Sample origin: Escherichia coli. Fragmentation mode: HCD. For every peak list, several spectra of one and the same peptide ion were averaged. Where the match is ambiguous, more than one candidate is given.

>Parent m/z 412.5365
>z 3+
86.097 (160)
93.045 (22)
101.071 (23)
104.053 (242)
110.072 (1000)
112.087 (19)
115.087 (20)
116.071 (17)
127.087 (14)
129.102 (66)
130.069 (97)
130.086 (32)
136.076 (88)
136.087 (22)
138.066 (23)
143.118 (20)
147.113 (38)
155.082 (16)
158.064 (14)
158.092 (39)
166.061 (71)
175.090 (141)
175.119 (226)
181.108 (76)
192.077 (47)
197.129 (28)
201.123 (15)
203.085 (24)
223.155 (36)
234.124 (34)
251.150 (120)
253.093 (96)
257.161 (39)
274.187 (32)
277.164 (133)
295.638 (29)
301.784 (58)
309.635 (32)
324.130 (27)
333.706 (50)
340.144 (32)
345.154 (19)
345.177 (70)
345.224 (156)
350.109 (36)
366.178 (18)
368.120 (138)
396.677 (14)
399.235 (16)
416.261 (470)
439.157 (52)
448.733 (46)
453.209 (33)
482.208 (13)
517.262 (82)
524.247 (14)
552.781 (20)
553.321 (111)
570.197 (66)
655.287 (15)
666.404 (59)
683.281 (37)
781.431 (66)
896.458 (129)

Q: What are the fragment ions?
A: 175.119 is y1, 274.187 is y2, 345.224 is y3, 416.261 is y4, 553.321 is y5, 277.164 is y5++, 666.404 is y6, 333.706 is y6++, 781.431 is y7, 896.458 is y8, 448.733 is y8++, 517.262 is y9++, 345.177 is y9+++, 552.781 is y10++, 203.085 is b2, 340.144 is b3, 570.197 is b5, 683.281 is b6, 158.092 is y1-NH3, 257.161 is y2-NH3, 399.235 is y4-NH3, 175.090 is a2, 655.287 is a6, 223.155 is int(LH-CO), 251.150 is int(LH), 253.093 is int(HD), 324.130 is int(AHD), 366.178 is int(DLH), 368.120 is int(HDD), 439.157 is int(AHDD), 86.097 is imm L/I, 104.053 is imm M, 110.072 is imm H, 112.087 is imm R-NH3

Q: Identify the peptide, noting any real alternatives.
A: MAHDDLHAAVR
Confidence: 0.99